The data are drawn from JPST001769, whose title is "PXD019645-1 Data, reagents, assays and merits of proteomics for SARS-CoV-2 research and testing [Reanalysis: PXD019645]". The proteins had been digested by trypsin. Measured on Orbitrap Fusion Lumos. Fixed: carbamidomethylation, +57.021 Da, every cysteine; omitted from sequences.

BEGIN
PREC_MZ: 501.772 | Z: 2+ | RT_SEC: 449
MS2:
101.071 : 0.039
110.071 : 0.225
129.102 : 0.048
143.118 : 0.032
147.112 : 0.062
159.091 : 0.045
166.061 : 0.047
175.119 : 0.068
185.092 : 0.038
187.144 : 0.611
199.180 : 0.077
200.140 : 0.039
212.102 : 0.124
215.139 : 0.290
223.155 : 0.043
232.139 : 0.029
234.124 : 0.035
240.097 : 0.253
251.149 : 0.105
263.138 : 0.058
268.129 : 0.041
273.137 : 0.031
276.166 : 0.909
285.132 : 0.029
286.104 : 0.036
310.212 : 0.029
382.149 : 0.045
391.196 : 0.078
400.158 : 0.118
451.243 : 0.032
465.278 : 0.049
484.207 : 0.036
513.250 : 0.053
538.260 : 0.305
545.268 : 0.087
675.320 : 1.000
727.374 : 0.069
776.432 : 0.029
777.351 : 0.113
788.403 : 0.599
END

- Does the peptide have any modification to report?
  No modifications to list.

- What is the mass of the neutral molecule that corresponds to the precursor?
  Using (m/z − 1.00728) × 2, the mass is 1001.529 Da.

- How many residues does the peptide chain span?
  Length: 8 residues.

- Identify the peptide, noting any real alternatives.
  TLLHFDTR - 99%

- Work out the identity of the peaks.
  175.119: y1, 276.166: y2, 391.196: y3, 538.260: y4, 675.320: y5, 788.403: y6, 451.243: y7(2+), 215.139: b2, 465.278: b4, 727.374: b6, 310.212: b3-H2O, 187.144: a2, 223.155: internal-LH-CO, 251.149: internal-LH, 285.132: internal-HF, 400.158: internal-HFD, 110.071: imm(H)

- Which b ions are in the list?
  b2, b4 and b6.

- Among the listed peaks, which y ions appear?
  y1, y2, y3, y4, y5, y6 and y7.